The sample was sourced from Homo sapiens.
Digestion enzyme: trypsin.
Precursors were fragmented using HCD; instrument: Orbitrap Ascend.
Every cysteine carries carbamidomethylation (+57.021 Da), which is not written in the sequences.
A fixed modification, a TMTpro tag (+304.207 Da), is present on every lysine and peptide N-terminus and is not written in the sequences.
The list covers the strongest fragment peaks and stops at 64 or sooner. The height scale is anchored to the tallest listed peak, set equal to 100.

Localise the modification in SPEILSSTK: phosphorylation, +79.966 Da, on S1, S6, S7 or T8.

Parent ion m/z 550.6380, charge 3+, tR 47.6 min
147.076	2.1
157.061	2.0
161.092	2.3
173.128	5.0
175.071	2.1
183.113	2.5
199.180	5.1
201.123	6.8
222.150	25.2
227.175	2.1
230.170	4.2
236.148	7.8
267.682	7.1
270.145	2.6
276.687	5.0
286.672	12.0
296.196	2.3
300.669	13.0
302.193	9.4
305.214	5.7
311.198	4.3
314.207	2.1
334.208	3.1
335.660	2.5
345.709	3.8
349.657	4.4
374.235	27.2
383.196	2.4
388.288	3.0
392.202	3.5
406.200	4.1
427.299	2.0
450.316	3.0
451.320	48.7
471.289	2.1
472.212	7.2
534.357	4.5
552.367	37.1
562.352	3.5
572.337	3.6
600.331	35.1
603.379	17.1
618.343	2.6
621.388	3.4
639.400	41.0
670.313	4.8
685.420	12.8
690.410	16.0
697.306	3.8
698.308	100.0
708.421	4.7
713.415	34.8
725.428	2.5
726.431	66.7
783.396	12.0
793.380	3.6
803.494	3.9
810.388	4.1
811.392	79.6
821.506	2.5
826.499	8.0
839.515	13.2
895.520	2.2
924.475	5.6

Result: site S1, S(ph)PEILSSTK. The signal assigned to b3 at 698.308, y4 at 726.431 and b4 at 811.392 is compatible with S1 and not with S6. Placement on S1 fits b3 at 698.308, y4 at 726.431 and b4 at 811.392; placement on S7 does not. The fragment evidence, b3 at 698.308, y4 at 726.431 and b4 at 811.392, agrees with S1 but not with T8.

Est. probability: 0.99
Fragment assignments:
  698.308 b3
  811.392 b4
  726.431 y4
  451.320 y1
  639.400 y3
  552.367 y2
  600.331 b3-H3PO4
  713.415 b4-H3PO4
  839.515 y5
  783.396 a4
  826.499 b5-H3PO4
  472.212 b1
  267.682 y2-H2O++
  201.123 internal LS
  305.214 tag ion
  924.475 b5
  199.180 internal IL-CO
  276.687 y2++
  173.128 internal LS-CO
  670.313 a3
  708.421 y4-H2O
  534.357 y2-H2O
  311.198 y3-H2O++
  793.380 b4-H2O
  621.388 y3-H2O
  821.506 y5-H2O
  183.113 internal LS-H2O
  296.196 internal ILS-H2O
  175.071 internal SS
  147.076 internal SS-CO
  471.289 b2-H3PO4
  314.207 internal ILS
  227.175 internal IL
  157.061 internal SS-H2O